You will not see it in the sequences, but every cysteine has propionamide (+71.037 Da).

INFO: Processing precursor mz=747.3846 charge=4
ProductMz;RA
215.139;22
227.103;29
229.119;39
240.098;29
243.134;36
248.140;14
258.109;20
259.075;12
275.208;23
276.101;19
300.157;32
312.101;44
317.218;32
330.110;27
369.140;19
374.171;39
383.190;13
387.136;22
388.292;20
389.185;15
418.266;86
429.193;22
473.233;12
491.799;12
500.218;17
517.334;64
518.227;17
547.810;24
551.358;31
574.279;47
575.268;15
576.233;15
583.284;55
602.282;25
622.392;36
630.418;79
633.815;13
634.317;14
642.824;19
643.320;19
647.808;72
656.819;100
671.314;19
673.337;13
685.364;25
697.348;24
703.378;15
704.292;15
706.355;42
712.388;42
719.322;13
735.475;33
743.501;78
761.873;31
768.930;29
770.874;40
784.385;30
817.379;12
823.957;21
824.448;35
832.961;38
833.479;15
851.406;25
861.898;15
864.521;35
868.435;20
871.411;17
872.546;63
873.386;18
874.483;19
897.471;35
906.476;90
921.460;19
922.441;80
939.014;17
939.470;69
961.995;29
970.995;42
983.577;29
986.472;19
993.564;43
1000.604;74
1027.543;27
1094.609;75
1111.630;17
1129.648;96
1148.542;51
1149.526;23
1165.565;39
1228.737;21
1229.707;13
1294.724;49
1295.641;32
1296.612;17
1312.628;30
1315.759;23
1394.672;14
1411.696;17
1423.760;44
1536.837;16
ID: QFAAIHAEAPEFVEMSVEQEILVTGIK - almost certain
Modified residues: none | Calculated mass: 2985.5158 Da | Error: -2.2 ppm | Matched intensity: 52% | Backbone bonds with an ion: 15 of 26 | Precursor neutral mass: 2985.509 Da | Order not fixed by the main ion series: Q1-E8, P10-E11, S16-V17, G25-K27
Explained peaks: 656.819 = b12(2+), 1129.648 = y10, 418.266 = y4, 922.441 = b9-NH3, 630.418 = y6, 743.501 = y7, 1000.604 = y9, 647.808 = b12-H2O(2+), 939.470 = b9, 517.334 = y5, 872.546 = y8, 583.284 = b11(2+), 1148.542 = b11-NH3, 574.279 = b11-H2O(2+), 706.355 = b13(2+), 770.874 = b14(2+), 229.119 = internal-VE, 374.171 = internal-PEF, 1165.565 = b11, 243.134 = internal-EI, 317.218 = y3, 761.873 = b14-H2O(2+), 1312.628 = b12, 227.103 = internal-PE, 240.098 = internal-EQ-H2O, 983.577 = y9-NH3, 851.406 = b8-NH3, 602.282 = internal-PEFVE, 697.348 = b13-H2O(2+), 1315.759 = y12, 215.139 = internal-EI-CO, 258.109 = internal-EQ, 868.435 = b8, 921.460 = b9-H2O, 1111.630 = y10-H2O, 1411.696 = b13, 248.140 = a2, 1394.672 = b13-NH3, 491.799 = y9-H2O(2+)
Likely also present: ADLEM(+15.99)QIESLTEELAYLKK [z=3] - 275.208 = y2, 300.157 = b3, 388.292 = y3, 551.358 = y4, 576.233 = b5, 622.392 = y5, 704.292 = b6, 735.475 = y6, 817.379 = b7, 864.521 = y7, 993.564 = y8, 1094.609 = y9, 1294.724 = y11, 1423.760 = y12

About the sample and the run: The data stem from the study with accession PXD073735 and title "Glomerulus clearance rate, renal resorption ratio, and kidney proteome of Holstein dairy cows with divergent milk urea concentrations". The analysed material came from Bos taurus. The sample was digested using trypsin. The mass spectrometer was Q Exactive HF.